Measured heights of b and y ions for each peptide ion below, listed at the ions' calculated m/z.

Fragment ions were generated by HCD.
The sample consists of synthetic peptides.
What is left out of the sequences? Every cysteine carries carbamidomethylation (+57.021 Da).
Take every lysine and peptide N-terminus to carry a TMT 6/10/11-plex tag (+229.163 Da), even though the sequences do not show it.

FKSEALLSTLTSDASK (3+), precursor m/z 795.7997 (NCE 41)
367.752	30	b2^2+
376.276	240	y1
377.239	50	b1
411.268	40	b3^2+
463.308	270	y2
475.789	619	b4^2+
511.308	949	b5^2+
534.345	509	y3
567.850	999	b6^2+
624.392	490	b7^2+
649.372	180	y4
667.908	270	b8^2+
718.414	60	y12^2+
734.497	40	b2
736.404	320	y5
774.974	10	b10^2+
821.529	20	b3
837.452	370	y6
926.527	10	b13^2+
950.536	210	y7
1021.608	170	b5
1051.583	60	y8
1134.692	140	b6
1138.615	90	y9
1247.776	60	b7
1251.699	30	y10
1334.808	20	b8
1435.821	30	y12

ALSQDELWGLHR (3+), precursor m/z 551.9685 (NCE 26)
175.119	70	y1
241.645	40	y4^2+
312.178	70	y2
334.685	240	y5^2+
391.227	120	y6^2+
414.291	150	b2
425.262	80	y3
455.748	40	y7^2+
482.283	809	y4
501.323	120	b3
513.262	30	y8^2+
629.382	190	b4
668.363	999	y5
740.393	70	b11^2+
744.409	430	b5
781.447	330	y6
873.452	909	b6
910.489	60	y7
986.536	709	b7
1025.516	90	y8
1229.636	30	b9

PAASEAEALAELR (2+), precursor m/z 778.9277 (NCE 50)
175.119	999	y1
288.203	709	y2
327.223	50	b1
398.260	420	b2
417.246	40	y3
469.297	300	b3
488.283	50	y4
556.329	170	b4
601.367	30	y5
672.404	90	y6
685.372	450	b5
756.409	280	b6
872.484	40	y8
885.452	270	b7
956.489	90	b8
1001.526	10	y9
1069.573	10	b9
1088.558	10	y10

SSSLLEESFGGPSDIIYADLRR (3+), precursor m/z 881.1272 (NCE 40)
175.119	639	y1
222.656	430	y3^2+
280.169	30	y4^2+
315.688	30	y5^2+
317.202	120	b1
331.220	30	y2
397.219	100	y6^2+
404.234	120	b2
444.304	280	y3
453.761	90	y7^2+
491.266	470	b3
510.303	370	y8^2+
559.331	40	y4
567.817	30	y9^2+
604.350	999	b4
630.368	50	y5
659.859	100	y11^2+
688.370	110	y12^2+
716.881	70	y13^2+
717.434	789	b5
790.415	40	y14^2+
793.432	100	y6
833.931	80	y15^2+
846.477	759	b6
898.452	60	y16^2+
906.516	70	y7
962.974	10	y17^2+
975.520	470	b7
1019.600	70	y8
1062.552	360	b8
1119.574	20	y20^2+
1134.627	20	y9
1209.620	80	b9
1221.659	20	y10
1234.131	40	b21^2+
1266.641	130	b10
1318.711	20	y11
1323.663	100	b11
1375.733	10	y12
1432.754	20	y13
1622.775	40	b14